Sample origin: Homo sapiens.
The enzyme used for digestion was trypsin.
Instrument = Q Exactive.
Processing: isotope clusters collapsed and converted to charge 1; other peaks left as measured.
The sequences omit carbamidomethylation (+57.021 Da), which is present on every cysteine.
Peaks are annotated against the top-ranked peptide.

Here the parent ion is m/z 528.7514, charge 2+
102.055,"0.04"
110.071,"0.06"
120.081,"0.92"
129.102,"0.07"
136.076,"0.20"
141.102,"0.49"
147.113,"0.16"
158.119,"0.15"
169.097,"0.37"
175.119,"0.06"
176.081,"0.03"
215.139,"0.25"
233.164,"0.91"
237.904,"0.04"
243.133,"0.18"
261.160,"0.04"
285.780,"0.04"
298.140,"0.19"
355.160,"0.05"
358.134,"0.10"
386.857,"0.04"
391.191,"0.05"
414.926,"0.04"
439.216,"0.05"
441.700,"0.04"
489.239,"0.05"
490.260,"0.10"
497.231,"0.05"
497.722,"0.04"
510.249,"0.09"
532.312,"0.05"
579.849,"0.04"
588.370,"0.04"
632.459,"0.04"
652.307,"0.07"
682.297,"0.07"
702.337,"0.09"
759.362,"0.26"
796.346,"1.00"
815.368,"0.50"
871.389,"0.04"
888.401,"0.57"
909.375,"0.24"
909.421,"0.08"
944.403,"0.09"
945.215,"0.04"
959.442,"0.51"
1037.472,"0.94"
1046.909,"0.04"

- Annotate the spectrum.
  175.119 = y1 +R; 391.191 = y3 +SE; 490.260 = y4 +V; 702.337 = y6 +PD; 759.362 = y7 +G; 888.401 = y8 +E; 959.442 = y9 +A; 169.097 = b2 +PA; 298.140 = b3 +E; 355.160 = b4 +G; 141.102 = a2; 102.055 = imm(E)

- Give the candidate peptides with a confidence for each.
  PAEGPDVSER
Posterior probability: 99%

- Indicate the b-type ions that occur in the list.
  b2, b3 and b4.

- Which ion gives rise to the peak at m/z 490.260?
  Peak m/z 490.260 -> y4: the last 4 residues (VSER), charge 1+.

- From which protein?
  Insulin-like growth factor 2 mRNA-binding protein 2 (IGF2BP2, Q9Y6M1), residues 465 to 474.

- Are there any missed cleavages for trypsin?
  It has none.